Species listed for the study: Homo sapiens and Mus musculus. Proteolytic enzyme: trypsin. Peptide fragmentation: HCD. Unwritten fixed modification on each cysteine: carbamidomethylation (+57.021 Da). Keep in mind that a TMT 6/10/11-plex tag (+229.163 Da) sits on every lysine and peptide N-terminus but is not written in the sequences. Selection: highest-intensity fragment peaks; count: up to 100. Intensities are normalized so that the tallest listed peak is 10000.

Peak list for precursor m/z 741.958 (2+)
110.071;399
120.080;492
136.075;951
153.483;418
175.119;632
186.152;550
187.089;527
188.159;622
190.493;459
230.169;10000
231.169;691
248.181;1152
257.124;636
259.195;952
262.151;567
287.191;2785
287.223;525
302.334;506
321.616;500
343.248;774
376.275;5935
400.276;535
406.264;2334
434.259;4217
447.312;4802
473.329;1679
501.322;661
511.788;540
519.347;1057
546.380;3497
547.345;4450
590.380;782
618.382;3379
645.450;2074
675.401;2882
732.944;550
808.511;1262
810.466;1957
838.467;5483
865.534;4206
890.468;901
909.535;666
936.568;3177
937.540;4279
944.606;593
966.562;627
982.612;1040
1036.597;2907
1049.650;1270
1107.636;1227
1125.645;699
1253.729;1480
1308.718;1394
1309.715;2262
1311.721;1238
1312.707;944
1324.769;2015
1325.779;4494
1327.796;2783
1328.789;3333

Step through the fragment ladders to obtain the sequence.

The precursor is at m/z 741.958, its charge is 2+, and its neutral mass is 1481.901 Da.

y series | from C-terminus | start H2O + H+ (19.018):
y1 376.275: +357.257 = K(+229.16)
y2 447.312: +71.037 = A
y3 546.380: +99.068 = V
y4 645.450: +99.070 = V
y5 808.511: +163.061 = Y
y6 865.534: +57.023 = G
y7 936.568: +71.034 = A
y8 1049.650: +113.082 = L/I
Taking the last y ion from MH+ leaves 433.26 = tentatively F + G, after taking off the terminal +229.16, order unknown

b series, read from the N-terminus, beginning at a proton (1.007):
b1 287.191: +286.184 = G with the terminal +229.16
b2 434.259: +147.068 = F
b3 547.345: +113.086 = L/I
b4 618.382: +71.037 = A
b5 675.401: +57.019 = G
b6 838.467: +163.066 = Y
b7 937.540: +99.073 = V
b8 1036.597: +99.057 = V
b9 1107.636: +71.039 = A
From the last b ion to the whole peptide (MH+ - H2O): 357.26 = K(+229.16)

So the match is GFLAGYVVAK, and its mass works out to 1481.901 Da. Note that the steps do not separate L from I.

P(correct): 0.99
Assignments: 230.169 cleaved tag; 376.275 y1; 838.467 b6; 447.312 y2; 547.345 b3; 937.540 b7; 434.259 b2; 865.534 y6; 546.380 y3; 618.382 b4; 936.568 y7; 1036.597 b8; 675.401 b5; 287.191 b1; 406.264 a2; 645.450 y4; 810.466 a6; 1049.650 y8; 808.511 y5; 1107.636 b9; 519.347 a3; 259.195 a1; 136.075 Imm-Y; 909.535 a7; 732.944 p-H2O^2; 120.080 Imm-F